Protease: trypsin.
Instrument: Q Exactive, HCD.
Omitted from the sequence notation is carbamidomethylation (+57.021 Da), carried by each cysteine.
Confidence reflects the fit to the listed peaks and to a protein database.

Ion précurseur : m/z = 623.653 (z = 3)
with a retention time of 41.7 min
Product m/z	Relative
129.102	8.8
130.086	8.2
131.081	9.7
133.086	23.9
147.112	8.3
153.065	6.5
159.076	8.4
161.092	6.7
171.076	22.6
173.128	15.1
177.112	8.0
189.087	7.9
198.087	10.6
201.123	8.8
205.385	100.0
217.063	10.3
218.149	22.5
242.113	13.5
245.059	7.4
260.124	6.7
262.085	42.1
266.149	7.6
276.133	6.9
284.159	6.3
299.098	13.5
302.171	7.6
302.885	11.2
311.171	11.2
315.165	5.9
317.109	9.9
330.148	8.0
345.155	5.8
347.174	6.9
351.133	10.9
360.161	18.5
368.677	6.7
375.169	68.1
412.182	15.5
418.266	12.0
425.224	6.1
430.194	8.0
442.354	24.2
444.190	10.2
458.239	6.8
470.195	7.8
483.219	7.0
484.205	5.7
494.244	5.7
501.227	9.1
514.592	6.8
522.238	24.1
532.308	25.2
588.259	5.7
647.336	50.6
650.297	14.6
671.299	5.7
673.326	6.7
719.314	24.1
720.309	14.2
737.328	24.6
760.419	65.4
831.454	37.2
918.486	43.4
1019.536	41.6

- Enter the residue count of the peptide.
  It has 17 residues.

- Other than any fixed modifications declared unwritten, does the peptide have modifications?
  Yes, the peptide bears oxidation on M1.

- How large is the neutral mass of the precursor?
  Taking the proton mass 1.00728 off the m/z and then multiplying by 3 gives 1867.937 Da.

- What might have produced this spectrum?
  M[+15.9949]NLFQSITSALDNSLAK (0.99)

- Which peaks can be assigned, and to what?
  375.169: b(3), 760.419: y(7), 647.336: y(6), 918.486: y(9), 262.085: b(2), 1019.536: y(10), 831.454: y(8), 532.308: y(5), 737.328: b(6), 522.238: b(4), 719.314: b(6)-H2O, 171.076: int(TS-H2O), 218.149: y(2), 650.297: b(5), 242.113: int(TSA-H2O), 299.098: int(DNS-H2O), 418.266: y(4), 311.171: b(3)-CH4SO, 198.087: b(2)-CH4SO, 317.109: int(DNS), 131.081: int(SA-CO), 129.102: y(1)-H2O, 201.123: y(2)-NH3, 159.076: int(SA), 147.112: y(1), 130.086: y(1)-NH3, 430.194: int(LDNS), 189.087: int(TS), 302.171: int(SIT), 245.059: b(2)-NH3, 347.174: a(3), 276.133: int(FQ), 458.239: b(4)-CH4SO, 673.326: b(6)-CH4SO, 260.124: int(TSA), 161.092: int(TS-CO), 284.159: int(SIT-H2O), 315.165: y(6)-H2O(2+), 494.244: a(4)

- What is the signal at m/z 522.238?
  The signal at m/z 522.238 is annotated b(4): the first 4 residues (MNLF), charge 1+.

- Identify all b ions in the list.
  b2, b3, b4, b5 and b6.

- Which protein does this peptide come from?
  2-oxoisovalerate dehydrogenase subunit beta, mitochondrial (Bckdhb, Q6P3A8), residues 69 to 85.

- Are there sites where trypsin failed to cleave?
  Missed cleavages: none.